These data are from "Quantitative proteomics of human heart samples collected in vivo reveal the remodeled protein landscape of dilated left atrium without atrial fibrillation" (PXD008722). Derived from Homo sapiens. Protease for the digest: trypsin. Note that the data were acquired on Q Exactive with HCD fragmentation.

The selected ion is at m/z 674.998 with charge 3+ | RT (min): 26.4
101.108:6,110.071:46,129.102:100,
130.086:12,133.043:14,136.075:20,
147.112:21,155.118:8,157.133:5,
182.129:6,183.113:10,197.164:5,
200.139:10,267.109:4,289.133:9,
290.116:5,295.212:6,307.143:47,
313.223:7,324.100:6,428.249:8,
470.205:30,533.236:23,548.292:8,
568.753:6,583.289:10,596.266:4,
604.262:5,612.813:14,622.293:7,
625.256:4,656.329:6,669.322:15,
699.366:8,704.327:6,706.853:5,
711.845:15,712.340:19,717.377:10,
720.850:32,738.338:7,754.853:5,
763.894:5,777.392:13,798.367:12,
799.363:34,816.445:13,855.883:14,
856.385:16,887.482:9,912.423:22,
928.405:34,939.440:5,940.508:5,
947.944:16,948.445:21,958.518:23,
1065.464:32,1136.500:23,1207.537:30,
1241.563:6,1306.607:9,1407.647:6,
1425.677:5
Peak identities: 101.108 [a1] | 110.071 [immonium H] | 129.102 [y1-H2O] | 130.086 [y1-NH3] | 133.043 [immonium C(cam)] | 136.075 [immonium Y] | 147.112 [y1] | 182.129 [b2-H2O] | 183.113 [b2-NH3] | 200.139 [b2] | 267.109 [int. HE] | 289.133 [y2-H2O] | 290.116 [y2-NH3] | 295.212 [b3-H2O] | 307.143 [y2] | 313.223 [b3] | 324.100 [int. YC(cam)] | 428.249 [b4] | 470.205 [y3] | 533.236 [y8^2] | 548.292 [b11^2] | 568.753 [y9^2] | 583.289 [y4] | 612.813 [b12^2] | 656.329 [b13^2] | 669.322 [p-NH3^3] | 699.366 [b7-H2O] | 704.327 [y12^2] | 711.845 [b14-H2O^2] | 712.340 [b14-H2O^2 isotope] | 717.377 [b7] | 720.850 [b14^2] | 754.853 [y13^2] | 777.392 [b15^2] | 798.367 [y14^2] | 799.363 [y6] | 816.445 [b8] | 855.883 [y15^2] | 856.385 [y15^2 isotope] | 887.482 [b9] | 912.423 [y16^2] | 928.405 [y7] | 940.508 [b10-H2O] | 947.944 [y17^2] | 948.445 [y17^2 isotope] | 958.518 [b10] | 1065.464 [y8] | 1136.500 [y9] | 1207.537 [y10] | 1306.607 [y11] | 1407.647 [y12]
ID: KALDSTTVAAHESEIYC(cam)K
Certainty: secure
Modifications: carbamidomethylation on C17 | Chemical formula: C86H139N23O31S | Matched intensity: 93% | Cleavages seen: 17 of 17 | Protein's organism: Homo sapiens | Neutral mass: 2021.972 Da